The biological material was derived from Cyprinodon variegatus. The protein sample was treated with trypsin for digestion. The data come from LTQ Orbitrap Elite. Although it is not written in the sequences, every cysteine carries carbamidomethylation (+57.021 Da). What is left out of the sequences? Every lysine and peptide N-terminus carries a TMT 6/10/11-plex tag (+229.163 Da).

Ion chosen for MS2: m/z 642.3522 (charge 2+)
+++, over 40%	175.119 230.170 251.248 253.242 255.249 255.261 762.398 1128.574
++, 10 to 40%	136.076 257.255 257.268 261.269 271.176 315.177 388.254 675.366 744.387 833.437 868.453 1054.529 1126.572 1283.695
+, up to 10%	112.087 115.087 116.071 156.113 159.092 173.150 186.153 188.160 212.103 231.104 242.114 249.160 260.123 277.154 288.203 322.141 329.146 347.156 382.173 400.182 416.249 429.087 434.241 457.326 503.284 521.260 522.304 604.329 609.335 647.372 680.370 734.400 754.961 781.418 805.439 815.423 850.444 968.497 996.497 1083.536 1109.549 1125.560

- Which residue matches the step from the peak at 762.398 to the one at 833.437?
  A gap of 71.039 fits alanine (A), residue mass 71.037.

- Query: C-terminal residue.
  R, arginine.

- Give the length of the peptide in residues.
  It contains 9 residues.

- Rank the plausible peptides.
  WSTASAYLR
Confidence: near certain

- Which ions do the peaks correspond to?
  230.17: intact tag, 175.12: y1, 762.40: b5, 136.08: imm. Y, 868.45: y8, 1283.70: prec, 833.44: b6, 675.37: b4, 271.18: y2-NH3, 388.25: a1, 744.39: b5-H2O, 604.33: b3, 416.25: b1, 159.09: imm. W, 805.44: a6, 680.37: y6, 434.24: y3-NH3, 734.40: a5, 242.11: internal-STA-H2O, 968.50: a7, 781.42: y7, 288.20: y2, 347.16: internal-STAS, 503.28: b2, 522.30: y4, 996.50: b7, 322.14: internal-SAY, 815.42: b6-H2O, 609.34: y5, 260.12: internal-STA, 647.37: a4, 850.44: y8-H2O, 112.09: imm. R-NH3

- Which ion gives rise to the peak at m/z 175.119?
  What appears at m/z 175.119 is y1, namely the last residue (R), charge 1+.